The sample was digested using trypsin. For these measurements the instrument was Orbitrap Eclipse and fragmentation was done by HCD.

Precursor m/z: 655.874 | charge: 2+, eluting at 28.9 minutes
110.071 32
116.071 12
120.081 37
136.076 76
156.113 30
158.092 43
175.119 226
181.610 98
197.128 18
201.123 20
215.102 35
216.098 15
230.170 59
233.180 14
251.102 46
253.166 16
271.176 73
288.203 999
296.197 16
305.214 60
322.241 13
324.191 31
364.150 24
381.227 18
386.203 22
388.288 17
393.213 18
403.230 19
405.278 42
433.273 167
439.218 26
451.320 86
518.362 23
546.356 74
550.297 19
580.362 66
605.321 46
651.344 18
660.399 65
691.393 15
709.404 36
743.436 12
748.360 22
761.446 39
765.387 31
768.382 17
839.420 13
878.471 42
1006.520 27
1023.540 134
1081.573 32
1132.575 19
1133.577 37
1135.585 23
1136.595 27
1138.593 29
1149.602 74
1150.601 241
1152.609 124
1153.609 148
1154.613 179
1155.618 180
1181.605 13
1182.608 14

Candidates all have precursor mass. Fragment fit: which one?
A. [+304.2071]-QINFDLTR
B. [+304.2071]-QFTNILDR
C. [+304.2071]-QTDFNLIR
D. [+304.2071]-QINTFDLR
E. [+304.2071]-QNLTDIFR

(D)

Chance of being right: 0.99
Peak assignments:
175.12,y1
288.20,y2
403.23,y3
550.30,y4
651.34,y5
765.39,y6
878.47,y7
433.27,b1
546.36,b2
660.40,b3
761.45,b4
1023.54,b6
158.09,y1-NH3
271.18,y2-NH3
386.20,y3-NH3
748.36,y6-NH3
743.44,b4-H2O
1006.52,b6-NH3
405.28,a1
518.36,a2
216.10,internal-NT
364.15,internal-TFD
120.08,imm. F
305.21,whole tag